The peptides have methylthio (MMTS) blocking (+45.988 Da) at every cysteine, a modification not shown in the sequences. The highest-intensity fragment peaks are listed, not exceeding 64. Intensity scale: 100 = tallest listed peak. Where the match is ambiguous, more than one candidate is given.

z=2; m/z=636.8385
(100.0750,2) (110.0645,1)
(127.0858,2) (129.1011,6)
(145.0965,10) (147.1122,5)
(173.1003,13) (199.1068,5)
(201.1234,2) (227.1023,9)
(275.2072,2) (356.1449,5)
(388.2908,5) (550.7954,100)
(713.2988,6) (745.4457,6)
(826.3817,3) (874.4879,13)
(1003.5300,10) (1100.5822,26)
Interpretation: ATPEELEDLKK (confidence 99%)
Modifications: none
Theoretical neutral mass: 1271.6609 Da
Precursor mass error: +1.2 ppm
Explained intensity: 90%
Bond coverage: 7 of 10
Precursor neutral mass: 1271.662 Da
Peptide ends: one end was not made by the enzyme
Annotation: {"y9(2+)": 550.7954, "y9": 1100.5822, "y7": 874.4879, "y8": 1003.5300, "a2": 145.0965, "int PE": 227.1023, "int PEELED": 713.2988, "y6": 745.4457, "y1-18": 129.1011, "y1": 147.1122, "int PEE": 356.1449, "int TP": 199.1068, "y3": 388.2908, "y2": 275.2072}

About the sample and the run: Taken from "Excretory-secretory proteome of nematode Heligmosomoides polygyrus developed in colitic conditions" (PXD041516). Biological source: Heligmosomoides polygyrus bakeri. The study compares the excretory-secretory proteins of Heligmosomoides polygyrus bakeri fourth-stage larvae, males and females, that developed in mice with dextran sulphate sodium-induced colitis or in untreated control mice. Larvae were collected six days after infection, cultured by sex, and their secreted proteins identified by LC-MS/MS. Sample details: material: excretory-secretory products; time: L4 stage (6 days post infection). Digestion was done with trypsin. The instrument was LTQ Orbitrap Elite.